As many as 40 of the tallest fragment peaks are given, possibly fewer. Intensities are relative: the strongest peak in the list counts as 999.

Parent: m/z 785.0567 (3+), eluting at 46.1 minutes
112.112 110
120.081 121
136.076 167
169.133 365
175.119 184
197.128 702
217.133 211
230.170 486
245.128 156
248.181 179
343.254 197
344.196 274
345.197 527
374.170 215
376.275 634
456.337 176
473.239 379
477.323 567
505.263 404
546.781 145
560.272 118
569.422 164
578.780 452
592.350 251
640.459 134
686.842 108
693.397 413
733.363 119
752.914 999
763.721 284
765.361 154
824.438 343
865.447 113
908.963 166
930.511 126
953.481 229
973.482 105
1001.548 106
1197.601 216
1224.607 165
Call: LRVGFESGYM(+15.99)PFEMTDTK(+229.16) (prob. 90%)
Calculated monoisotopic mass: 2352.1333 Da | Precursor error: +6.4 ppm | Protein match: Amino acid ABC transporter substrate-binding protein (DQK91_19230, A0A6P1ZBH2) | Protein positions: 40-57 | Organism: Oceanidesulfovibrio marinus | Neutral mass: 2352.148 Da | Residues whose order the peaks leave open: L1-Y9, P11-F12
Peak identities: 376.275 [y1], 477.323 [y2], 230.170 [intact tag], 578.780 [b10²⁺], 693.397 [y4], 505.263 [b9²⁺], 824.438 [y5], 763.721 [precursor-CH4SO³⁺], 592.350 [y3], 953.481 [y6], 1197.601 [y8], 374.170 [internal-PFE], 136.076 [imm(Y)], 765.361 [b13²⁺], 120.081 [imm(F)]

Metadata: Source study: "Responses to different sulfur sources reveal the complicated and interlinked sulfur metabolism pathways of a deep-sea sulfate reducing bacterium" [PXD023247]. The sample material stems from Oceanidesulfovibrio marinus. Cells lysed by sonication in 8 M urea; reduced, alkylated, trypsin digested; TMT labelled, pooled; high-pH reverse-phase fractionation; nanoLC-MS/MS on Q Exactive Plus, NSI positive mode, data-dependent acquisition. Experimental condition: run type: fraction series; strain: CS1; material: cells. Protease for the digest: trypsin. MS/MS on Q Exactive Plus, fragmentation by HCD.